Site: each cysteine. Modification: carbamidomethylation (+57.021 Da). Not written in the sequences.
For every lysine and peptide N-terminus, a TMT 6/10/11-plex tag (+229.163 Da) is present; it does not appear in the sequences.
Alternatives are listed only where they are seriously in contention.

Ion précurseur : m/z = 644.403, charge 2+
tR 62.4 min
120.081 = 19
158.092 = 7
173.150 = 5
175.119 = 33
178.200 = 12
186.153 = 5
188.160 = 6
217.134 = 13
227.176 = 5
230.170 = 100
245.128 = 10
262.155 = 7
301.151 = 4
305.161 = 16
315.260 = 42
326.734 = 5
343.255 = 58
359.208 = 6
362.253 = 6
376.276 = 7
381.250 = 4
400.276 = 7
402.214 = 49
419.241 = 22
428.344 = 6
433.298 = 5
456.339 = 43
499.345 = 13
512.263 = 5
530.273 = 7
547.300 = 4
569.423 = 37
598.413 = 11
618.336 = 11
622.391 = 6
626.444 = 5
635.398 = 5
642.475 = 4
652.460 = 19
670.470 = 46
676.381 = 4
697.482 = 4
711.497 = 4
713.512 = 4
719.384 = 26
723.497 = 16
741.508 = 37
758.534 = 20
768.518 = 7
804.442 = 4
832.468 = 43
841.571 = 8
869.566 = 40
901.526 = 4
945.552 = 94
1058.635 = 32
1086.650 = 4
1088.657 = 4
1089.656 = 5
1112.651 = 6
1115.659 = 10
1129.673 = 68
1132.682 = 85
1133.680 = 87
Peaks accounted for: 230.170 (cleaved tag), 945.552 (y8), 343.255 (b1), 402.214 (y3-NH3), 670.470 (b4), 456.339 (b2), 832.468 (y7), 315.260 (a1), 869.566 (b6), 741.508 (b5), 569.423 (b3), 175.119 (y1), 719.384 (y6), 419.241 (y3), 652.460 (b4-H2O), 120.081 (imm F), 723.497 (b5-H2O), 305.161 (y2-NH3), 217.134 (int PF-CO), 618.336 (y5), 245.128 (int PF), 841.571 (a6), 158.092 (y1-NH3), 530.273 (y4-NH3), 428.344 (a2), 227.176 (int IL), 635.398 (precursor-H2O++), 713.512 (a5), 301.151 (int TAQ), 547.300 (y4), 642.475 (a4)
Candidate sequences:
1. IILTAQPFR 0.99
Molecular formula: C58[13C]4H103N14[15N]O14 | Monoisotopic mass: 1286.7913 Da | Share of listed intensity explained: 64% | Backbone bonds with an ion: 7 of 8 | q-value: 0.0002 | Source protein: Neutral alpha-glucosidase AB (Ganab, Q8BHN3) | Protein positions: 149-157 | Taxon: Mus musculus | Observed mass: 1286.791 Da | Residues whose order the peaks leave open: P7-F8

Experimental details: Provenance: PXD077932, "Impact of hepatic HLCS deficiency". Species: Mus musculus. The sample: run type: fraction series; material: liver; genotype: Hlcs floxed; time: 24 h fasted; tmt mix: eGFP-injected control and iCre-injected Hlcs liver knockout; fraction: 12. Peptides were generated by digestion with trypsin. Instrument and fragmentation method: Orbitrap Fusion Lumos, HCD.